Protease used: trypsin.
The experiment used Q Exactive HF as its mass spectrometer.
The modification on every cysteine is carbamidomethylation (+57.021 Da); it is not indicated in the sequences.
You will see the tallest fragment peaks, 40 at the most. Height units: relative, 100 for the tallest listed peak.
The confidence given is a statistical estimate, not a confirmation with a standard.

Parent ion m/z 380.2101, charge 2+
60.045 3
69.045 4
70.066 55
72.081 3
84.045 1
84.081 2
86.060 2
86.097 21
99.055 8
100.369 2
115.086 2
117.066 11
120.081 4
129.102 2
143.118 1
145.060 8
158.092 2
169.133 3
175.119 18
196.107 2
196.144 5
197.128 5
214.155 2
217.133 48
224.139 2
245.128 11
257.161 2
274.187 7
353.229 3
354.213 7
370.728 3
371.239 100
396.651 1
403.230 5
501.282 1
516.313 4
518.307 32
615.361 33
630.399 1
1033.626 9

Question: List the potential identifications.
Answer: GSPFPVR, probability 0.99

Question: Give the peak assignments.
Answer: {"immonium S": 60.045, "immonium P": 70.066, "immonium V": 72.081, "a2": 117.066, "immonium F": 120.081, "b2": 145.060, "y1-NH3": 158.092, "int. PV-CO": 169.133, "y1": 175.119, "int. PV": 197.128, "int. PF-CO": 217.133, "int. PF": 245.128, "y2-NH3": 257.161, "y2": 274.187, "y3-H2O": 353.229, "y3-NH3": 354.213, "y3": 371.239, "y4-NH3": 501.282, "y4": 518.307, "y5": 615.361}

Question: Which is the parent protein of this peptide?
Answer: Filamin (A0A5K4E8T7), residues 1226 to 1232; the same sequence is also encoded elsewhere (other genes: 4).

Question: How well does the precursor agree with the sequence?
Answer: Calculated m/z: 380.2110; error: -2.5 ppm.

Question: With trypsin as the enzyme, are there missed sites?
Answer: No.

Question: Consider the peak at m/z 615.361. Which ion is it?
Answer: The ion y5 accounts for m/z 615.361: the last 5 residues (PFPVR), charge 1+.